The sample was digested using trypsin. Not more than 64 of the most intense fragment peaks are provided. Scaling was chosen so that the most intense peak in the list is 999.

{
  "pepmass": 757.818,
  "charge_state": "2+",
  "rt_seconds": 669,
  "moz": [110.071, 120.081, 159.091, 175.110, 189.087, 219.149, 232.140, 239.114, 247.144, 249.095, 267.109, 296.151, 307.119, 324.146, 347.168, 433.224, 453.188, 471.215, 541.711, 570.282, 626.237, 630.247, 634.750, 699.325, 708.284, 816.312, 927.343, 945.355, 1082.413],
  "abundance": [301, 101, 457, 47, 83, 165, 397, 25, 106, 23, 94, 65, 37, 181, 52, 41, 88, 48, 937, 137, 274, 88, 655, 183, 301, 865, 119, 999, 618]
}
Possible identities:
1. VFWHEGEN[Ammonia-loss]GEDGR, probability 70%
2. something unlisted, probability 30%
Peak labels:
- 110.071: immonium H
- 120.081: immonium F
- 159.091: immonium W
- 219.149: a2
- 232.140: y2
- 239.114: internal HE-CO
- 247.144: b2
- 267.109: internal HE
- 296.151: internal WH-CO
- 324.146: internal WH
- 347.168: y3
- 433.224: b3
- 453.188: internal WHE
- 471.215: internal FWH
- 541.711: y10^2+
- 570.282: b4
- 626.237: y11-NH3^2+
- 630.247: y6
- 634.750: y11^2+
- 699.325: b5
- 708.284: y12^2+
- 816.312: y8
- 927.343: y9-H2O
- 945.355: y9
- 1082.413: y10